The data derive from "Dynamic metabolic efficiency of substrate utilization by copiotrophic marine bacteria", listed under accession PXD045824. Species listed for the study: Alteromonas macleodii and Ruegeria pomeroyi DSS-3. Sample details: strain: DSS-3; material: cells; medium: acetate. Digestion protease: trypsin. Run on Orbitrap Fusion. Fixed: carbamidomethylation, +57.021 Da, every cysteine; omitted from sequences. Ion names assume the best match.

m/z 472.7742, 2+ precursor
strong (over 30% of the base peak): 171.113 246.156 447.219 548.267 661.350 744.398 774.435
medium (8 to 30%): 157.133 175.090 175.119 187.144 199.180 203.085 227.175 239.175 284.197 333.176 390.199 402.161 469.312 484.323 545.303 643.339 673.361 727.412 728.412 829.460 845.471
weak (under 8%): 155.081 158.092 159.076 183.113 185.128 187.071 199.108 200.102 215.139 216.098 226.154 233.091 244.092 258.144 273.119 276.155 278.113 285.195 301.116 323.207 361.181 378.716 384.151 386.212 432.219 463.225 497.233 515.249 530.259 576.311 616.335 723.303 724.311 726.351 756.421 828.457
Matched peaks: 276.155 (y2 +EK), 333.176 (y3 +G), 390.199 (y4 +G), 447.219 (y5 +G), 548.267 (y6 +T), 661.350 (y7 +L), 774.435 (y8 +I), 845.471 (y9 +A), 171.113 (b2 +VA), 284.197 (b3 +I), 258.144 (y2-H2O), 530.259 (y6-H2O), 643.339 (y7-H2O), 756.421 (y8-H2O), 378.716 (y8-H2O++), 157.133 (AI-CO internal), 159.076 (TG internal), 185.128 (AI internal), 187.071 (GE internal), 187.144 (LT-CO internal), 199.180 (IL-CO internal), 215.139 (LT internal), 216.098 (TGG internal), 227.175 (IL internal), 244.092 (GGE internal), 273.119 (TGGG internal), 301.116 (GGGE internal)
Top hit: VAILTGGGEK
P(correct): 0.99
PTMs: none
Molecular formula: C41H73N11O14
Monoisotopic mass: 943.5338 Da
Mass error: +0.0 ppm
Explained intensity: 59%
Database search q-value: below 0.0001
Protein: Carnitinyl-CoA dehydratase (caiD-2, Q5LKU4)
Neutral mass: 943.534 Da
Probable co-eluting peptide: AMAGALADAR, charge 2, m/z 473.74; its peaks: 175.119 (y1), 203.085 (b2), 246.156 (y2), 361.181 (y3), 432.219 (y4), 545.303 (y5), 673.361 (y7), 744.398 (y8)